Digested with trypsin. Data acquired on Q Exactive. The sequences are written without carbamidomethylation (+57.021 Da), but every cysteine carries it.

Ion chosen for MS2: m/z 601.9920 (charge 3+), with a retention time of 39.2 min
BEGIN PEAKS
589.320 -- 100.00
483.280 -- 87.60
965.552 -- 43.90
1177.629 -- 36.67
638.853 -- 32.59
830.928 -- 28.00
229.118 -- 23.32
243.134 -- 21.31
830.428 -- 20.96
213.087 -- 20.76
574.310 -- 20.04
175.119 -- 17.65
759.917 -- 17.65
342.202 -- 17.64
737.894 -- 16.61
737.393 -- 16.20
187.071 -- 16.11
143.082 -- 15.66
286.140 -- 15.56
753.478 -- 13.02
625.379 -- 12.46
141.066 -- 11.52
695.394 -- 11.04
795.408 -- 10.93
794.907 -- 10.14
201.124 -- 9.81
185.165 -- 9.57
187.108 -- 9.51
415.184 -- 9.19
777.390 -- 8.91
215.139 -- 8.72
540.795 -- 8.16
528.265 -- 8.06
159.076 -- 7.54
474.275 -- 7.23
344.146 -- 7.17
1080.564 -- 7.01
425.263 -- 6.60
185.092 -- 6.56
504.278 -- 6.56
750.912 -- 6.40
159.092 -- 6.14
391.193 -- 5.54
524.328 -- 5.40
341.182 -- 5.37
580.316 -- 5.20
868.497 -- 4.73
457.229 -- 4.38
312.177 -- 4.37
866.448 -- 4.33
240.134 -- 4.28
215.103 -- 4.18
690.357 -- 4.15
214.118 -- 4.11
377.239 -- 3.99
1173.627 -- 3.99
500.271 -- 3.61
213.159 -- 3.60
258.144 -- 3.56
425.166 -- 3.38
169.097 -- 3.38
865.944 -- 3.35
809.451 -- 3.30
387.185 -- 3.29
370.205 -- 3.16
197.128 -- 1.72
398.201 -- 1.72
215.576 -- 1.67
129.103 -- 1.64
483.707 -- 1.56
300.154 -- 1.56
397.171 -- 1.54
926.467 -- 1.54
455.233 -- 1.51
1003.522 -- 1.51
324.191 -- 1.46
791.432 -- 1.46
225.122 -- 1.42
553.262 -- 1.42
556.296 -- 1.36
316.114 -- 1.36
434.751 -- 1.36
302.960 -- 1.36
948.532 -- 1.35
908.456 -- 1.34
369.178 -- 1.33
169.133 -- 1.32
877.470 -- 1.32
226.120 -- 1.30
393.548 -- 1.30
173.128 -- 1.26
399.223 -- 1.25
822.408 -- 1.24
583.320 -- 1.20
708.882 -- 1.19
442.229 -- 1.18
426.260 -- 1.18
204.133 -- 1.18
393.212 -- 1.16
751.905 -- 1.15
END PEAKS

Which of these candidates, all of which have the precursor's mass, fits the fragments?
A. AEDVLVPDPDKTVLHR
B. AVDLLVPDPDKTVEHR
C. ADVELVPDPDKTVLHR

The peptide is ADVELVPDPDKTVLHR (C). Compare the matched b and y ions: 21 for A, 5 for B and 23 for C.

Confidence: very strong, 99%
Annotated peaks: a2 = 159.076, internal VP-CO = 169.133, internal TV-CO = 173.128, y1 = 175.119, internal PD-CO = 185.092, internal LV-CO = 185.165, b2 = 187.071, internal DV-CO = 187.108, internal VP = 197.128, internal TV = 201.124, internal PD = 213.087, internal LV = 213.159, internal DV = 215.103, internal EL-CO = 215.139, internal EL-H2O = 225.122, internal VE = 229.118, internal EL = 243.134, a3 = 258.144, b3 = 286.140, y2 = 312.177, internal VEL-H2O = 324.191, internal PDK = 341.182, internal VEL = 342.202, internal DVE = 344.146, y6++ = 377.239, a4 = 387.185, b4-H2O = 397.171, b4 = 415.184, internal PDPD = 425.166, y3 = 425.263, y7++ = 434.751, internal PDKT = 442.229, internal DVEL = 457.229, y8-H2O++ = 474.275, y8++ = 483.280, a5 = 500.271, y4 = 524.328, b5 = 528.265, y9++ = 540.795, internal PDPDK = 553.262, y10-H2O++ = 580.316, y10++ = 589.320, y5 = 625.379, y11++ = 638.853, b13++ = 690.357, y12++ = 695.394, b14-H2O++ = 737.894, y13-H2O++ = 750.912, y6 = 753.478, y13++ = 759.917, y14++ = 809.451, y7 = 868.497, y8-NH3 = 948.532, y8 = 965.552, y10 = 1177.629